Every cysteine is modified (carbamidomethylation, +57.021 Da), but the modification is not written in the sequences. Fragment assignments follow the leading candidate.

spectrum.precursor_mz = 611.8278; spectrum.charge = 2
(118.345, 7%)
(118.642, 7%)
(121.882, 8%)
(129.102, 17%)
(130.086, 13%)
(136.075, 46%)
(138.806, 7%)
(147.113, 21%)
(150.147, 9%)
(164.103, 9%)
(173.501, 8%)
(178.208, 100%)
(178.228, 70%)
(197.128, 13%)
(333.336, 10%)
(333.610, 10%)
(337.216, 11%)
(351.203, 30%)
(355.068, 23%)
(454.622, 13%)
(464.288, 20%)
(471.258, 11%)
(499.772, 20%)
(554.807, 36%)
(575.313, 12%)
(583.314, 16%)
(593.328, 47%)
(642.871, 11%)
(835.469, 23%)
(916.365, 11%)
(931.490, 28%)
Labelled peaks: [(147.113, "y1 +K"), (351.203, "y3 +GF"), (464.288, "y4 +L"), (593.328, "y5 +E"), (835.469, "y6 +K(gg)"), (499.772, "y7 2+ +Y"), (129.102, "y1-H2O"), (130.086, "y1-NH3"), (575.313, "y5-H2O"), (197.128, "a2"), (136.075, "immonium Y")]
Best candidate: (pyro)-QLYK(gg)ELGFK
Conf.: 99%
Other candidates: none
Modifications: cyclisation to pyroglutamate on the N-terminus and a diglycine remnant of ubiquitin on K4
Formula: C58H87N13O16
Precursor mass error: +1.4 ppm
Share of listed intensity explained: 39%
Backbone bonds with an ion: 6 of 8
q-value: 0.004
Protein match: Prostamide/prostaglandin F synthase (PRXL2B, Q8TBF2)
Measured neutral mass: 1221.641 Da

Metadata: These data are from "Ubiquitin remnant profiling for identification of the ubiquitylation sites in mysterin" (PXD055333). Species: Homo sapiens. Conditions of this sample: strain: HEK293T; material: cells; genotype: mysterin RING finger and ATPase mutant (H4014N/K2426A/K2775A) overexpression; extract: K-ε-GG ubiquitin remnant peptide enrichment. enzyme=trypsin. Acquisition: HCD on Orbitrap Fusion Lumos.